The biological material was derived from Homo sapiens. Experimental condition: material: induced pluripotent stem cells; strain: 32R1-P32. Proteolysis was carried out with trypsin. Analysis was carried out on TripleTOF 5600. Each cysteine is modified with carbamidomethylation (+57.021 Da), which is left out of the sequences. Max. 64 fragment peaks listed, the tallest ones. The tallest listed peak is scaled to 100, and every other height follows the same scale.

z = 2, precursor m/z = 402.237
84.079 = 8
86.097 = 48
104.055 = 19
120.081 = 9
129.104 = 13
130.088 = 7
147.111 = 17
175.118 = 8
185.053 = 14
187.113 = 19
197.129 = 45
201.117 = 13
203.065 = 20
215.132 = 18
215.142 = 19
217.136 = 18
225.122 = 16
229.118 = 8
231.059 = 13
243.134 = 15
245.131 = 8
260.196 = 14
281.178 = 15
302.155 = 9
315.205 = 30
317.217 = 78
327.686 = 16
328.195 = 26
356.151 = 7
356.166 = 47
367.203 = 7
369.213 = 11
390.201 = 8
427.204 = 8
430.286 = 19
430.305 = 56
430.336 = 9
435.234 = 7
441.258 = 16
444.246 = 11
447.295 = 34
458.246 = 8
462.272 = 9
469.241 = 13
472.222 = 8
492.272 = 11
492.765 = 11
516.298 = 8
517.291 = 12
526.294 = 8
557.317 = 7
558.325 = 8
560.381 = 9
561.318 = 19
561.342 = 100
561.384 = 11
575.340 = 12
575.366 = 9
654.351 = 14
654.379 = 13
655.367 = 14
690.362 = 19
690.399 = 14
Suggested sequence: EIMLGLK
Assignment confidence: 98%
Modified residues: none | Elemental formula: C36H66N8O10S | Intensity explained: 46% | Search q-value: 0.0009 | Protein match: Glutamine--fructose-6-phosphate aminotransferase [isomerizing] 1 (GFPT1, Q06210) | Neutral mass: 802.459 Da | Order not shown by the fragments: E1-I2
Peak annotations:
y1 147.111
y2 260.196
y3 317.217
y4 430.305
y5 561.342
y5^2 281.178
b2 243.134
y1-H2O 129.104
y1-NH3 130.088
b2-H2O 225.122
b3-H2O 356.166
b4-H2O 469.241
a2 215.142
IM-CO internal 217.136
IM internal 245.131
MLG internal 302.155
L/I immonium 86.097
M immonium 104.055